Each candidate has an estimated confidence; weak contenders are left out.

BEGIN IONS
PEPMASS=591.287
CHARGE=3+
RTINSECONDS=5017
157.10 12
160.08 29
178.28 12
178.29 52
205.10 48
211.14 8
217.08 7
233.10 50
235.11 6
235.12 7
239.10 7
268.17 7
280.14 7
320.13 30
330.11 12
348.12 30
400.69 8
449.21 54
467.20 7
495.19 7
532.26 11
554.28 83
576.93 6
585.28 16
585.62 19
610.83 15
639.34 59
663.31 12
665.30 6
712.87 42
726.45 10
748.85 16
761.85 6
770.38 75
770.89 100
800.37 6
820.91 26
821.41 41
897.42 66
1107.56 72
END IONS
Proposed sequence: MTDFGLPLPHMGWNR - 0.99
Modified residues: none
Molecular formula: C80H118N22O20S2
Theoretical neutral mass: 1770.8334 Da
Explained intensity: 85%
Cleavages seen: 10 of 14
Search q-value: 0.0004
Observed mass: 1770.839 Da
Order taken from the database: P7-L8, G12-R15
Annotation: a2 at 205.10 | internal LP at 211.14 | internal TD at 217.08 | b2 at 233.10 | internal PH at 235.12 | internal GLP at 268.17 | a3 at 320.13 | b3-H2O at 330.11 | b3 at 348.12 | y6²⁺ at 400.69 | y7²⁺ at 449.21 | a4 at 467.20 | b4 at 495.19 | y4 at 532.26 | y9²⁺ at 554.28 | p-H2O³⁺ at 585.28 | p-H2O³⁺ iso1 at 585.62 | y10²⁺ at 610.83 | y11²⁺ at 639.34 | y5 at 663.31 | b6 at 665.30 | y12²⁺ at 712.87 | y13²⁺ at 770.38 | y13²⁺ iso1 at 770.89 | y6 at 800.37 | y14²⁺ at 820.91 | y14²⁺ iso1 at 821.41 | y7 at 897.42 | y9 at 1107.56

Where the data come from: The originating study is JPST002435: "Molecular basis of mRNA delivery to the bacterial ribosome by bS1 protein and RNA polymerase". The analysed material came from Escherichia coli. Sample details: fraction: peptide SEC fraction 11. Protease: trypsin. The spectra come from Orbitrap Fusion Lumos, and fragmentation was by HCD.